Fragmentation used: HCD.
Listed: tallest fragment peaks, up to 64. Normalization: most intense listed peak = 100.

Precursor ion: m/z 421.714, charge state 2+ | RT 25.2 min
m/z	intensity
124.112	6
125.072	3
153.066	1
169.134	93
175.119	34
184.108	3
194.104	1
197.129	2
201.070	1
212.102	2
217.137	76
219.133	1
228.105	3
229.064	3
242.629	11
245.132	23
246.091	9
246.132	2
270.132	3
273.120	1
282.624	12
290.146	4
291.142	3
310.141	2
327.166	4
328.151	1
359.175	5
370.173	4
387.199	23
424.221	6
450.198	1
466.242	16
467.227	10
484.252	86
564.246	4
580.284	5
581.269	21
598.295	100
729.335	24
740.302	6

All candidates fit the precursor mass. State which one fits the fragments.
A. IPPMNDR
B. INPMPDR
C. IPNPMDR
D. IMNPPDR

Selected: D, IMNPPDR. A count of matched b and y ions gives 3 for A, 4 for B, 3 for C and 9 for D.

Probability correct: 99%
Peak assignments:
175.119	y1
184.108	internal-NP-CO
212.102	internal-NP
217.137	a2
242.629	y4^2
245.132	b2
246.091	internal-MN
273.120	y2-NH3
290.146	y2
291.142	y5-NH3^2
310.141	internal-PPD
359.175	b3
370.173	y3-NH3
387.199	y3
466.242	y4-H2O
467.227	y4-NH3
484.252	y4
580.284	y5-H2O
581.269	y5-NH3
598.295	y5
729.335	y6